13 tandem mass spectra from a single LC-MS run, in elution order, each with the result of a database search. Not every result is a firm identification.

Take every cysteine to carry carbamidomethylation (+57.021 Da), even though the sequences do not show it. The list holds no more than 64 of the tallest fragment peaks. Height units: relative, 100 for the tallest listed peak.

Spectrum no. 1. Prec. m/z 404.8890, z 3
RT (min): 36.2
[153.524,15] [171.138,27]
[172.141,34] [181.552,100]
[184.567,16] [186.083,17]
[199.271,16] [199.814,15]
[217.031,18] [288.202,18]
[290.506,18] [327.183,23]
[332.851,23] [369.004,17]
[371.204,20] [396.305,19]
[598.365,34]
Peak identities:
288.202  y2
371.204  b3
598.365  y5
Putative peptide: NKQPM(ox)PVNIR
Confidence: low

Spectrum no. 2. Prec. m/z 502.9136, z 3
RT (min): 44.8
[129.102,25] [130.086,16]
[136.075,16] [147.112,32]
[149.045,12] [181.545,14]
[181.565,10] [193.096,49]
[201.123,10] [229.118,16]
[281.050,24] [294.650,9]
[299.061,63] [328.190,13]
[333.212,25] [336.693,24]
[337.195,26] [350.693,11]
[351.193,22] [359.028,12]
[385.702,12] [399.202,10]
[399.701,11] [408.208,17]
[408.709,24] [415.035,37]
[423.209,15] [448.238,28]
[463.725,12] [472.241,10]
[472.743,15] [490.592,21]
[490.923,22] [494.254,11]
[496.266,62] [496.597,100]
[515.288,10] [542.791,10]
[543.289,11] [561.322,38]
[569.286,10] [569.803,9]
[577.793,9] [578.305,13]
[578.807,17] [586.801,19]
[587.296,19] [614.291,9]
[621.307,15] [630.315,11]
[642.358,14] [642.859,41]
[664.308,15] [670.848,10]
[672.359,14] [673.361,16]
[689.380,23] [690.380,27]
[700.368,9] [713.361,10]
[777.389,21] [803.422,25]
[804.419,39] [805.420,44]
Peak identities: no ion series assigned
Putative peptide: unassigned
Some peaks fit a peptide that may have been co-isolated: GYKHTLNQIDSVK (3+, m/z 501.60): y1 147.112, y3 333.212, y4 448.238, y5 561.322, b5 587.296, y6 689.380, y7 803.422

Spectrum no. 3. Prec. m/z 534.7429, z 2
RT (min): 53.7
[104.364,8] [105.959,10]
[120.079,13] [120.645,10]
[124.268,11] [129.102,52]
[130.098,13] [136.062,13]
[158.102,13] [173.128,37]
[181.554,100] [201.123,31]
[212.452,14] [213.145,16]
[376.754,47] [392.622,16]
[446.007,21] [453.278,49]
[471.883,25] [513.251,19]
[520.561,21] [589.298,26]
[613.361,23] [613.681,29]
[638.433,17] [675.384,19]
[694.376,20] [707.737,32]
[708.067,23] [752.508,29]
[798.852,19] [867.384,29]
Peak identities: no ion series assigned
Putative peptide: none found

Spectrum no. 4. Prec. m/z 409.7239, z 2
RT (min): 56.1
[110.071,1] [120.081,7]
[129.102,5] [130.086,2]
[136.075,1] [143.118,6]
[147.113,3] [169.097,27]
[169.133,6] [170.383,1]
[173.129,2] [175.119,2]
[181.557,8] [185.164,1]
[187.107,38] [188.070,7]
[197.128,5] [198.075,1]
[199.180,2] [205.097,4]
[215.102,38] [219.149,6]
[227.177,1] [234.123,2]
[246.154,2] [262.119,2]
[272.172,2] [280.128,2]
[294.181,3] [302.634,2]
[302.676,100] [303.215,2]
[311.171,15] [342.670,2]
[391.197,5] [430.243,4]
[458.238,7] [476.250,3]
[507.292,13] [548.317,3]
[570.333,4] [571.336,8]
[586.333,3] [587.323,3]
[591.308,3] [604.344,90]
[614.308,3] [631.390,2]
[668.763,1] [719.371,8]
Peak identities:
120.081  imm F
129.102  y1-H2O
130.086  y1-NH3
147.113  y1
169.133  PV-CO internal
187.107  a2
197.128  PV internal
215.102  b2
234.123  NF-CO internal
262.119  NF internal
294.181  y2
302.676  y5^2+
311.171  PVN internal
391.197  y3-NH3
458.238  PVNF internal
507.292  y4
587.323  y5-NH3
604.344  y5
719.371  y6
Putative peptide: VDPVNFK
Confidence: moderate

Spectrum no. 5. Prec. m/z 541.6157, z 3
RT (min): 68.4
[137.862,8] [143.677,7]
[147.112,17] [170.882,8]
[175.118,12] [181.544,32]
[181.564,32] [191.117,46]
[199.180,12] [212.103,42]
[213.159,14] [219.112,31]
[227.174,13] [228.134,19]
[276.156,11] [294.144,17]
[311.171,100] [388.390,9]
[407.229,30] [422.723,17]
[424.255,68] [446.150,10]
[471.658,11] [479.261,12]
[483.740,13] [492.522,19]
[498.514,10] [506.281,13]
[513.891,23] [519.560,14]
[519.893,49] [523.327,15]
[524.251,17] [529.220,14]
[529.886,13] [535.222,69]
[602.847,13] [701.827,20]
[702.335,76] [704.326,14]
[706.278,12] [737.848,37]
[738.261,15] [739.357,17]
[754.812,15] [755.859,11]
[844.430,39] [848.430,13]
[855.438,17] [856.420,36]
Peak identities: no ion series assigned
Putative peptide: no peptide assigned

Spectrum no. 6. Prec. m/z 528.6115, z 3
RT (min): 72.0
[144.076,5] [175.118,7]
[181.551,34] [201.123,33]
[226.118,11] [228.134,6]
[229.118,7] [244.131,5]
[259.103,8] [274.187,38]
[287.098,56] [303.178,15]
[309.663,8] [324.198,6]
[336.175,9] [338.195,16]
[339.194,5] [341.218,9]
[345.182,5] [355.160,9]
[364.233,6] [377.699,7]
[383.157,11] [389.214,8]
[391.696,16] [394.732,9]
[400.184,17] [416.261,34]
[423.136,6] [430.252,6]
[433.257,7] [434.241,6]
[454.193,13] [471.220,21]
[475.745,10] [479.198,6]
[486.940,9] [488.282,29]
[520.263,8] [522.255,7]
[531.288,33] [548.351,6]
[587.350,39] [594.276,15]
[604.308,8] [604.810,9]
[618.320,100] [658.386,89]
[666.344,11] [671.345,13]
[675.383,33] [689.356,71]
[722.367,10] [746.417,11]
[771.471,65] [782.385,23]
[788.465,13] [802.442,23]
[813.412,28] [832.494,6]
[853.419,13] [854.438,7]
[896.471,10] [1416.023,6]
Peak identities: no ion series assigned
Putative peptide: unknown

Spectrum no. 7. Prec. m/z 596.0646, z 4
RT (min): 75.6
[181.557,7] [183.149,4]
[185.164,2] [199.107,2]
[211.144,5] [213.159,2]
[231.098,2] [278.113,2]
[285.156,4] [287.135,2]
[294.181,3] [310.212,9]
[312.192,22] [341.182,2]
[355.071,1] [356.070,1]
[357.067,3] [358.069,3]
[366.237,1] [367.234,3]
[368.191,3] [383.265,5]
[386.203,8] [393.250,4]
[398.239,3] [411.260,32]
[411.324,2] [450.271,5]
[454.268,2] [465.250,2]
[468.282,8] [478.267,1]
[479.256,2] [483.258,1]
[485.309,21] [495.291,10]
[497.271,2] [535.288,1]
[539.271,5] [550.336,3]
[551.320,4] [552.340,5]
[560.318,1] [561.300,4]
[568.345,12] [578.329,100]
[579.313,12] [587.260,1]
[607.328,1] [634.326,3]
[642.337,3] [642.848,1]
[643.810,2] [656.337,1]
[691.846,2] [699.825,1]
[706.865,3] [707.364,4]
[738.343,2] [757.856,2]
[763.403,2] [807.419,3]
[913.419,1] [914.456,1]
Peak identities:
642.337  y12^2+
706.865  y13^2+
707.364  y13^2+ isotope
763.403  y14^2+
Putative peptide: VSVATPDVSLEASEGAVKLPHM(ox)K
Confidence: low

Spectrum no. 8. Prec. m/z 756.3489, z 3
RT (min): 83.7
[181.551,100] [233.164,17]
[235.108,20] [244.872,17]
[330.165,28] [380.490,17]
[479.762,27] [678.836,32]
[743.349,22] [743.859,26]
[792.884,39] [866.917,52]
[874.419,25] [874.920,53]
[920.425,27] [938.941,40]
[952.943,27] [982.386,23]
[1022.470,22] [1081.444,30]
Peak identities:
235.108  a2
479.762  y8^2+
678.836  y12^2+
743.349  y13^2+
792.884  y14^2+
874.419  y15^2+
938.941  y16^2+
Putative peptide: DFQEYVEPGEDFPASPQRR
Confidence: high
Calculated monoisotopic mass: 2266.0291 Da | Precursor error: -1.9 ppm | Intensity explained: 32% | Taxon: Mus musculus | Stretches of unproven order: D1-Q3, P8-D11, F12-R19

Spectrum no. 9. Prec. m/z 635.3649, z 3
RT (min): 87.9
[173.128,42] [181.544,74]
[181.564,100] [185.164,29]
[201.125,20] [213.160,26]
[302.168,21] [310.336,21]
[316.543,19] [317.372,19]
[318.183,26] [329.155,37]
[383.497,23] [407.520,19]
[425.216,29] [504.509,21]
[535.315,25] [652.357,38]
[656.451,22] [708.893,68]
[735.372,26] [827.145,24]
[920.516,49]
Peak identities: no ion series assigned
Putative peptide: no reliable match

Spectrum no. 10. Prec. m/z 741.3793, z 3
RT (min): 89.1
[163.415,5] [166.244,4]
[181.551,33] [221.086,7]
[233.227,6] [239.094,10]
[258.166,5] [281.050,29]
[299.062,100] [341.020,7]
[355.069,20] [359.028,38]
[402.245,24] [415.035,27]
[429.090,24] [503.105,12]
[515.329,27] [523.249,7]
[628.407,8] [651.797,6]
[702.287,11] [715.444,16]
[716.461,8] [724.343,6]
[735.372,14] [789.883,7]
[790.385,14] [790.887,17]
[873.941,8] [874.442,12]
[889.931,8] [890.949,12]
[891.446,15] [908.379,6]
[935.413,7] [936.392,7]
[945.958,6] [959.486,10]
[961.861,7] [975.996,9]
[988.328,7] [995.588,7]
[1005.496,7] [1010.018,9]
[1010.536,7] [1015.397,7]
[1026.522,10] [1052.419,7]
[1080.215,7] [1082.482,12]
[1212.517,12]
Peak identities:
258.166  y5^2+
515.329  y5
628.407  y6
724.343  b13-H2O^2+
735.372  parent-H2O^3+
789.883  y14^2+
945.958  b17-NH3^2+
959.486  y9
Putative peptide: LAAM(ox)IKKM(ox)CPSDSELSIPAK
Confidence: very low

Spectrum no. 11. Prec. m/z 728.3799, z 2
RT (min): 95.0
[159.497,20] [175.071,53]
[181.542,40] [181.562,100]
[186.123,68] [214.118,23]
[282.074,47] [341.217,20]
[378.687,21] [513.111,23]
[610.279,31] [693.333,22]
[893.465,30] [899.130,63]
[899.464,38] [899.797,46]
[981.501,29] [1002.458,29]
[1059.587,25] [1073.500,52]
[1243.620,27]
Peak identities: no ion series assigned
Putative peptide: no reliable match

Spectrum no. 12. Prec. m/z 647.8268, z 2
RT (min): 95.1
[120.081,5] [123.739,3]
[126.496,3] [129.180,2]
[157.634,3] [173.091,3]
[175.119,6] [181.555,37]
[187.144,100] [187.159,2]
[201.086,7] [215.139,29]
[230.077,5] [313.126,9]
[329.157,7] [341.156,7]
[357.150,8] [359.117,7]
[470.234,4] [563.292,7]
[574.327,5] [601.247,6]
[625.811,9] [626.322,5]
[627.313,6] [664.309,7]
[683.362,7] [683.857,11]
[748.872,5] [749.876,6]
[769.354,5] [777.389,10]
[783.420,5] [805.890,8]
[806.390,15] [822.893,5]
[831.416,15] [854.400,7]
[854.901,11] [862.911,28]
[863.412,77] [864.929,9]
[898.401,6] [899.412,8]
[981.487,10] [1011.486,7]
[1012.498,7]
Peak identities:
120.081  imm F
173.091  a2
175.119  y1
201.086  b2
664.309  y5
777.389  y6
981.487  y8
Putative peptide: AELGFLESCLR
Confidence: moderate

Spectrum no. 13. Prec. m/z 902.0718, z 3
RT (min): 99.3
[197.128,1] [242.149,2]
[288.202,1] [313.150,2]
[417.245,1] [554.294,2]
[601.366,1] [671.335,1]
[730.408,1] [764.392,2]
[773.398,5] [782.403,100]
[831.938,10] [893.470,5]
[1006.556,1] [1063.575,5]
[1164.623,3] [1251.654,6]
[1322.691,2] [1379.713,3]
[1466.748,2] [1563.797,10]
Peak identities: no ion series assigned
Putative peptide: none found
Some peaks fit a peptide that may have been co-isolated: AAVPSGASTGIYEALELR (2+, m/z 902.98): b3 242.149, y2 288.202, y3 417.245, b7 554.294, y5 601.366, y6 730.408, y7 893.470, y8 1006.556, y9 1063.575, y10 1164.623, y11 1251.654, y12 1322.691, y13 1379.713, y14 1466.748, y15 1563.797

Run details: The analysed material came from Mus musculus. Immortalized mouse bone-marrow-derived macrophages were stimulated with hexa-acylated Kdo2-lipid A or tetra-acylated lipid IVa extracellularly, by transfection, or by Pam3CSK4 priming followed by transfection (non-canonical inflammasome stimulation), and profiled by label-free proteomics. These runs are a pilot comparing acyloxyacyl hydrolase (AOAH) knockout and wild-type macrophages under double stimulation with Kdo2-lipid A. Conditions of this sample: strain: immortalized bone-marrow-derived macrophages (iBMDM); material: cells; genotype: AOAH knockout; treatment: Pam3CSK4 priming then transfected Kdo2-lipid A (double stimulation); time: 6 h priming then 24 h transfection. Proteins were subjected to digestion with trypsin. The peptide ions were fragmented by HCD; the mass spectrometer was LTQ Orbitrap Elite.